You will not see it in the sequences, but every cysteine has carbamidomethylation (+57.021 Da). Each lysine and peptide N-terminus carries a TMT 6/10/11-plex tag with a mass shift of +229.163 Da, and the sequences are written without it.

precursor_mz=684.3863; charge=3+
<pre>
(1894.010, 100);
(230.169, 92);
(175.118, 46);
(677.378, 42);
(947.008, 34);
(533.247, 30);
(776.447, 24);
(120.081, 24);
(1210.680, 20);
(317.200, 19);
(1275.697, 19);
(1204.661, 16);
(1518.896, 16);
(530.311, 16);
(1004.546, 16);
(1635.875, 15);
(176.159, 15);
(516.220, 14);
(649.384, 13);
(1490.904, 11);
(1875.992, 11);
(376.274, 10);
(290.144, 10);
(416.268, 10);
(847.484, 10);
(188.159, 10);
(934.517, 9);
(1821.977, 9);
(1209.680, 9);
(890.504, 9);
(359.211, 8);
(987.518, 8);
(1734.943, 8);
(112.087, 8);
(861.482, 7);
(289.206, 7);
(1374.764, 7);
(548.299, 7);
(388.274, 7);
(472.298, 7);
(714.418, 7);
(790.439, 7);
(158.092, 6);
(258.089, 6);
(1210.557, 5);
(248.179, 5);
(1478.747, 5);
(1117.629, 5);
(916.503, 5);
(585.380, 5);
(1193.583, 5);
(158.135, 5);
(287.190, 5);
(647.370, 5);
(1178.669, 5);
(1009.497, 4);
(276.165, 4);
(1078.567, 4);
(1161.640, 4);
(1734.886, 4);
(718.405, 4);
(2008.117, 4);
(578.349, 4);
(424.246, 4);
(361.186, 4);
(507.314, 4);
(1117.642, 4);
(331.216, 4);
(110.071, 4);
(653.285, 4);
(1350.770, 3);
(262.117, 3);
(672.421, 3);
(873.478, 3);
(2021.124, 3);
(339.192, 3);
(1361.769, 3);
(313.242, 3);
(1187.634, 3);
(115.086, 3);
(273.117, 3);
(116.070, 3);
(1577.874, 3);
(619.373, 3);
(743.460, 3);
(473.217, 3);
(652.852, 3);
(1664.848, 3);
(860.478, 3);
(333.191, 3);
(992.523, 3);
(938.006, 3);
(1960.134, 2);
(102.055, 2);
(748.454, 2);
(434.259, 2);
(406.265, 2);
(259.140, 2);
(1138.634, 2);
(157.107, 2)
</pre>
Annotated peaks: y1 +R 175.118, y2 +T 276.165, y4 +PC 533.247, y5 +K 890.504, y6 +N 1004.546, y7 +L 1117.629, y8 +S 1204.661, y9 +A 1275.697, y10 +V 1374.764, y13 +GGF 1635.875, y14 +V 1734.943, b1 +S 317.200, b2 +V 416.268, b4 +GG 530.311, b5 +F 677.378, b6 +V 776.447, b7 +A 847.484, b8 +S 934.517, b10 +LN 1161.640, b11 +K 1518.896, y1-H2O 157.107, y1-NH3 158.092, y2-NH3 259.140, y4-NH3 516.220, y5-NH3 873.478, y6-NH3 987.518, y8-NH3 1187.634, b8-H2O 916.503, a1 289.206, a2 388.274, a5 649.384, a6 748.454, a11 1490.904, int. PC 258.089, int. GGF 262.117, int. VGGF 361.186, int. SLNK 672.421, imm R-NH3 112.087, imm F 120.081, cleaved tag 230.169
Peptide: SVGGFVASLNKPCTR
Confidence: 99%
Elemental formula: C84[13C]8H153N23[15N]2O25S | Precursor mass error: -1.4 ppm | Share of listed intensity explained: 56% | Bonds covered: 12 of 14 | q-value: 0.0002 | Measured neutral mass: 2050.137 Da | Order not shown by the fragments: P12-C13

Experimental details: The sample comes from Nematostella vectensis. Recorded for this sample: material: decellularized mesoglea (extracellular matrix). For digestion, trypsin was used. Mass spectrometer: Q Exactive.